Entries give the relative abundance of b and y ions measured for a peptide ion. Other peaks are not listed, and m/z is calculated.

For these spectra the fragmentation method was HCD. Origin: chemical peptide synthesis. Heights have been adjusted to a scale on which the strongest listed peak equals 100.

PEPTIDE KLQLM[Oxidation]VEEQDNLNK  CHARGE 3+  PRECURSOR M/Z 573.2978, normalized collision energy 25
147.11 (rel. 9) y1
261.16 (rel. 100) y2
315.69 (rel. 40) b5 2+
365.22 (rel. 6) b6 2+
366.19 (rel. 6) y6 2+
370.24 (rel. 13) b3
374.24 (rel. 6) y3
429.74 (rel. 15) b7 2+
430.71 (rel. 6) y7 2+
483.33 (rel. 26) b4
488.28 (rel. 11) y4
494.26 (rel. 9) b8 2+
544.76 (rel. 4) y9 2+
603.31 (rel. 36) y5
618.28 (rel. 6) y10 2+
630.36 (rel. 53) b5
672.83 (rel. 4) b11 2+
674.82 (rel. 4) y11 2+
729.43 (rel. 47) b6
731.37 (rel. 38) y6
858.48 (rel. 28) b7
860.41 (rel. 55) y7
987.52 (rel. 13) b8
989.45 (rel. 19) y8
1088.52 (rel. 9) y9

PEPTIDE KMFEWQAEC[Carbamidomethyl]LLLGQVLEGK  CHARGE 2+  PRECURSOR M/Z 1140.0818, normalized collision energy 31
147.11 (rel. 10) y1
204.13 (rel. 55) y2
260.14 (rel. 5) b2
333.18 (rel. 45) y3
407.21 (rel. 15) b3
446.26 (rel. 75) y4
536.25 (rel. 20) b4
545.33 (rel. 40) y5
662.30 (rel. 10) b10 2+
673.39 (rel. 15) y6
718.84 (rel. 10) b11 2+
722.33 (rel. 30) b5
730.41 (rel. 100) y7
775.38 (rel. 10) b12 2+
843.49 (rel. 50) y8
850.39 (rel. 30) b6
917.45 (rel. 10) b15 2+
921.43 (rel. 20) b7
956.58 (rel. 30) y9
1050.47 (rel. 20) b8
1069.66 (rel. 15) y10
1210.50 (rel. 10) b9
1229.69 (rel. 25) y11
1323.59 (rel. 20) b10
1358.73 (rel. 20) y12
1429.77 (rel. 30) y13
1436.67 (rel. 20) b11
1549.75 (rel. 15) b12
1557.83 (rel. 10) y14

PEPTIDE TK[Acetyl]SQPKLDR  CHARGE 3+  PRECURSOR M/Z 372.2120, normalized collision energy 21
175.12 (rel. 12) y1
272.16 (rel. 13) b2
290.15 (rel. 2) y2
314.69 (rel. 18) y5 2+
403.23 (rel. 14) y3
422.24 (rel. 100) y7 2+
470.76 (rel. 6) b8 2+
487.25 (rel. 2) b4
507.29 (rel. 57) y8 2+
531.32 (rel. 2) y4
628.38 (rel. 25) y5

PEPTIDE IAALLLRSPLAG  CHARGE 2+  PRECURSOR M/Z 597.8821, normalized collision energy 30
147.08 (rel. 23) y2
185.13 (rel. 85) b2
256.17 (rel. 100) b3
357.21 (rel. 9) y4
369.25 (rel. 44) b4
419.78 (rel. 9) b8 2+
444.25 (rel. 9) y5
468.31 (rel. 15) b9 2+
470.30 (rel. 3) y9 2+
482.33 (rel. 17) b5
524.85 (rel. 5) b10 2+
560.37 (rel. 3) b11 2+
595.42 (rel. 2) b6
600.35 (rel. 34) y6
713.43 (rel. 87) y7
751.52 (rel. 24) b7
826.51 (rel. 98) y8
838.55 (rel. 23) b8
935.60 (rel. 15) b9
939.60 (rel. 37) y9
1010.64 (rel. 67) y10
1048.69 (rel. 26) b10
1081.67 (rel. 23) y11

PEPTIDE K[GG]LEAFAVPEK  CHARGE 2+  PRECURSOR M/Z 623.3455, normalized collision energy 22
147.11 (rel. 7) y1
356.23 (rel. 17) b2
373.21 (rel. 100) y3
472.28 (rel. 7) y4
485.27 (rel. 11) b3
543.31 (rel. 6) y5
556.31 (rel. 7) b4
690.38 (rel. 8) y6
703.38 (rel. 7) b5
761.42 (rel. 15) y7
774.41 (rel. 10) b6
873.48 (rel. 86) b7
890.46 (rel. 35) y8
1003.55 (rel. 4) y9
1099.58 (rel. 6) b9

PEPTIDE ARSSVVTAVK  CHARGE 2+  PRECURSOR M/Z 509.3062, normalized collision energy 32
147.11 (rel. 49) y1
228.15 (rel. 3) b2
246.18 (rel. 23) y2
317.22 (rel. 8) y3
351.20 (rel. 11) b7 2+
386.72 (rel. 4) b8 2+
418.27 (rel. 8) y4
501.28 (rel. 12) b5
517.33 (rel. 3) y5
600.35 (rel. 20) b6
701.39 (rel. 29) b7
772.43 (rel. 100) b8
790.47 (rel. 7) y8
871.50 (rel. 47) b9